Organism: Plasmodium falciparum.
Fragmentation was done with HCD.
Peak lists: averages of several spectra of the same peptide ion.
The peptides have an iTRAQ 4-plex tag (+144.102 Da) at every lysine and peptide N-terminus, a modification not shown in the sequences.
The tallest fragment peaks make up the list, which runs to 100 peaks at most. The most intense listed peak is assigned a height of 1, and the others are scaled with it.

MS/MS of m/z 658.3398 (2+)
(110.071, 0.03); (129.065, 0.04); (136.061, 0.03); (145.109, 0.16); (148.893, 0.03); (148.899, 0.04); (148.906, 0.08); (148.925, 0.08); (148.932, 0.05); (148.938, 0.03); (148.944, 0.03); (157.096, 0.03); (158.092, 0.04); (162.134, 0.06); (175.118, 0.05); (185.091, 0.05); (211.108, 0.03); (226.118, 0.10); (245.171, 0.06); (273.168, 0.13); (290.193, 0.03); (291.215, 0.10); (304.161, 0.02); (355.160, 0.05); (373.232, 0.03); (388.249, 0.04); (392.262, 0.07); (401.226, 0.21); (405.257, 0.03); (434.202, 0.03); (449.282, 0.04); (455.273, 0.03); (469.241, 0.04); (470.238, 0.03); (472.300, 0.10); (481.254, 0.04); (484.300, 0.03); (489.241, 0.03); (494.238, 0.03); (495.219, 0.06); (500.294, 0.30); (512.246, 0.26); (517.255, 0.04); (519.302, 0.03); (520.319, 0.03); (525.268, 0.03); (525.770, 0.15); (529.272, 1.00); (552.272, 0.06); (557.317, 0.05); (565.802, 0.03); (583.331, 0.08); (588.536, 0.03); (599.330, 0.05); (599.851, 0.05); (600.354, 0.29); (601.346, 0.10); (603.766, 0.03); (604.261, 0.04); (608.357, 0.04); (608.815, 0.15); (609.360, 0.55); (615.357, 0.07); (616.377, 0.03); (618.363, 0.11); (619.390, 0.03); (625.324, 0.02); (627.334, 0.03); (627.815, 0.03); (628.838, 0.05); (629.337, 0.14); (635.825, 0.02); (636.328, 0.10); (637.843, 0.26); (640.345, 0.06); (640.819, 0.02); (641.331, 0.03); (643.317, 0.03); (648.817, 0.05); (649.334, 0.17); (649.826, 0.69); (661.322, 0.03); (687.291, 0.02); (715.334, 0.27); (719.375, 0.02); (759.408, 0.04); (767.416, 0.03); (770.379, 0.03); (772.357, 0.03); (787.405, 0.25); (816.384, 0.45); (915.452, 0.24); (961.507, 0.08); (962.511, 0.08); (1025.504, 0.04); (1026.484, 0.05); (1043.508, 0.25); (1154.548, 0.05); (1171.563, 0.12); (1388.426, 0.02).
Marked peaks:
| m/z | ion |
|---|---|
| 175.118 | y1 +R |
| 304.161 | y2 +E |
| 529.272 | y4 +PQ |
| 715.334 | y6 +GE |
| 816.384 | y7 +T |
| 915.452 | y8 +V |
| 1043.508 | y9 +Q |
| 273.168 | b1 +Q |
| 401.226 | b2 +Q |
| 500.294 | b3 +V |
| 601.346 | b4 +T |
| 787.405 | b6 +GE |
| 158.092 | y1-NH3 |
| 512.246 | y4-NH3 |
| 1025.504 | y9-H2O |
| 1026.484 | y9-NH3 |
| 583.331 | b4-H2O |
| 641.331 | b5-NH3 |
| 770.379 | b6-NH3 |
| 245.171 | a1 |
| 373.232 | a2 |
| 472.300 | a3 |
| 759.408 | a6 |
| 649.334 | prec-H2O^2 |
| 649.826 | prec-NH3^2 |
| 226.118 | PQ internal |
| 355.160 | EPQ internal |
| 145.109 | whole tag |
Peptide: QQVTGEPQER - 99%
Formula: C51[13C]3H90N17[15N]O20
Share of listed intensity explained: 54%